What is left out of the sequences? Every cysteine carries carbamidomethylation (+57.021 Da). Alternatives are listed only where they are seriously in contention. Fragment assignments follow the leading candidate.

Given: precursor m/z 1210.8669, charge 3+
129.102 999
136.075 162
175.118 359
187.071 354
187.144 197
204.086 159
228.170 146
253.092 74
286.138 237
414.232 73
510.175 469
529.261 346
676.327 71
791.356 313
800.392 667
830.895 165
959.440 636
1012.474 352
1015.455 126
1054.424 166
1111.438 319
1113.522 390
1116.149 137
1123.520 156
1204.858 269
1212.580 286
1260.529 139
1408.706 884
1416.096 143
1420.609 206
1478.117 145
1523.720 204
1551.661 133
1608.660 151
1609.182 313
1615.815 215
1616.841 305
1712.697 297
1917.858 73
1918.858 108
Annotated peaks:
1408.71: y12
800.39: y6
959.44: y16 2+
510.18: internal-PCHD
1113.52: y9
175.12: y1
187.07: b2
1012.47: y8
529.26: b5
791.36: b7
1712.70: b14
1212.58: y10
1204.86: precursor-NH3 3+
286.14: b3
1523.72: y13
830.90: y14 2+
136.08: imm Y
1123.52: y19 2+
1608.66: y26 2+
228.17: internal-VK
1918.86: y16 isotope
253.09: internal-HD
414.23: b4
1917.86: y16
676.33: b6
Candidate peptides:
1. DAVKDFDCCCLSLQPCHDPVVTPDGYLYER via the M+1 peak (prob. 85%)
2. something unlisted (prob. 15%)
Modifications: only the fixed ones
Chemical formula: C155H233N41O52S4
Calculated monoisotopic mass: 3628.5731 Da
Explained intensity: 66%
Protein match: Nitric oxide synthase-interacting protein (NOSIP, Q9Y314)
Protein's organism: Homo sapiens
Order not shown by the fragments: D1-A2, C8-L11, S12-Q14, P15-C16, P19-V20, P23-D24, G25-E29

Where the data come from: The sample derives from Homo sapiens. Cell proteome digests analysed on a Q Exactive Plus, either as one unfractionated run or after strong cation exchange (SCX) peptide fractionation. Sample conditions: method: strong cation exchange fractionation; extract: strong cation exchange peptide fraction; fraction: SCX fraction 4. Cleaved with trypsin. Peptide fragmentation: HCD.